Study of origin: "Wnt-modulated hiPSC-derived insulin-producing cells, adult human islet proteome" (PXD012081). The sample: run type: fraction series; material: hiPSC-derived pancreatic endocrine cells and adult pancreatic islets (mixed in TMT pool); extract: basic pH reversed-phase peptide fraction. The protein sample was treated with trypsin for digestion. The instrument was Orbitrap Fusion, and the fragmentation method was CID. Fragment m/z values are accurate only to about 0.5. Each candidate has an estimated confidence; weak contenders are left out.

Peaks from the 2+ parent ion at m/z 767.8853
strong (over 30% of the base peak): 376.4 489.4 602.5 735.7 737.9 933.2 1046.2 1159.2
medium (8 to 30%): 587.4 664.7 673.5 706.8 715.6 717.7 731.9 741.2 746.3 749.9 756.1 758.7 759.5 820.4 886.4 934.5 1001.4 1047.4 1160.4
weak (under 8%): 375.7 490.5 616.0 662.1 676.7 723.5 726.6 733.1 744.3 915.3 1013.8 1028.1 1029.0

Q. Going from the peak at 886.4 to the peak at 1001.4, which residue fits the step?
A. The residue matching the gap of 115.0 is aspartate (D), residue mass 115.0.

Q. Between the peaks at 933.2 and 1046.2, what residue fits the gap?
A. The peaks are 113.0 apart, matching leucine or isoleucine (L/I) with residue mass 113.1.

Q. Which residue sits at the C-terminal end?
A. Lysine, symbol K.

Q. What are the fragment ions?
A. 376.4 (y1) | 489.4 (y2) | 602.5 (y3) | 715.6 (y4) | 886.4 (y6) | 1001.4 (y7) | 587.4 (y9^2) | 616.0 (y10^2) | 673.5 (y11^2) | 820.4 (b8) | 933.2 (b9) | 1046.2 (b10) | 1159.2 (b11) | 915.3 (b9-H2O) | 758.7 (precursor-H2O^2) | 490.5 (y2 iso1) | 1160.4 (b11 iso1)

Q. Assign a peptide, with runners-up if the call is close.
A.
- (ac)-M(ox)DGGDDGNLIIK(tmt) (99%)